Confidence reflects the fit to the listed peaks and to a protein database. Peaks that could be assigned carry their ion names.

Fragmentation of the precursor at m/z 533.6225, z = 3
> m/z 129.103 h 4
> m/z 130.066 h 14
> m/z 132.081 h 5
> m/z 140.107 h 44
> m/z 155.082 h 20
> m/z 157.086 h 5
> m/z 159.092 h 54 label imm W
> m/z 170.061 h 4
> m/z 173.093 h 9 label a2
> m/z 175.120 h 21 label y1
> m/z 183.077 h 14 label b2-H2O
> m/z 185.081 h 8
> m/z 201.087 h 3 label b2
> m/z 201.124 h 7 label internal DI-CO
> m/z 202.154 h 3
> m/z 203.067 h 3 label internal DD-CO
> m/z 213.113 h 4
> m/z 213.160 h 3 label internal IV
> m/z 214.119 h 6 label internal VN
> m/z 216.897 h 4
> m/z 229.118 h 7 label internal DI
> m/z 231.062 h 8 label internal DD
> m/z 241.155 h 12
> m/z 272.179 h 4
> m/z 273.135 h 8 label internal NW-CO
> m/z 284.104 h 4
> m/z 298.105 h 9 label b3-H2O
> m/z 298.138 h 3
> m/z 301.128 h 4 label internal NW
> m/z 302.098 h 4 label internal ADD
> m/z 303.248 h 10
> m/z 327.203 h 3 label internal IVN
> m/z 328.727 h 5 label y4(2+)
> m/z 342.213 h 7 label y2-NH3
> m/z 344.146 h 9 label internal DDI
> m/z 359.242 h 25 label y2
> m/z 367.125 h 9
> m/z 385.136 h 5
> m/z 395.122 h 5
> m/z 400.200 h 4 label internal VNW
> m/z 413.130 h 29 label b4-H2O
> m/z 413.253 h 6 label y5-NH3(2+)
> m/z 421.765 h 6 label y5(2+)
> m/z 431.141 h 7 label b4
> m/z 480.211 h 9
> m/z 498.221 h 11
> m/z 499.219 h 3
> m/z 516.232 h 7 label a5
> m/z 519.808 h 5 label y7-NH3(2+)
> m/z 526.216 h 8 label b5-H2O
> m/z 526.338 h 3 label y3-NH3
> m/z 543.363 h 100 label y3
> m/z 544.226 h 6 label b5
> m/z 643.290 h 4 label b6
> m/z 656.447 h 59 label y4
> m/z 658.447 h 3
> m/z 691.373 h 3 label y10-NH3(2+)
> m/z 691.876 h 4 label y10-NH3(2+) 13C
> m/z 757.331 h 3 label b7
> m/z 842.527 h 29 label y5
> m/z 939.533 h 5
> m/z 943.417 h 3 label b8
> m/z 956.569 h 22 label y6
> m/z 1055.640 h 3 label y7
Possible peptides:
  EADDIVNWLK[+56.0262]K[+56.0262]R - strong
Modified residues: propionylation on K10 and propionylation on K11 | Molecular formula: C72H115N19O22 | Calculated monoisotopic mass: 1597.8464 Da | Share of listed intensity explained: 72% | Cleavages seen: 9 of 11 | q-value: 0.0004 | Protein: Protein disulfide-isomerase (P4HB, P07237) | Observed mass: 1597.846 Da | Residues whose order the peaks leave open: E1-A2

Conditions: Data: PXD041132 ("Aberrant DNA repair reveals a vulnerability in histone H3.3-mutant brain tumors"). The sample was prepared from Homo sapiens. Sample details: strain: U2OS; material: cells (histone gel bands from total extract). Digestion of the proteins employed trypsin. The mass spectrometer used was Q Exactive HF, with HCD as the fragmentation method.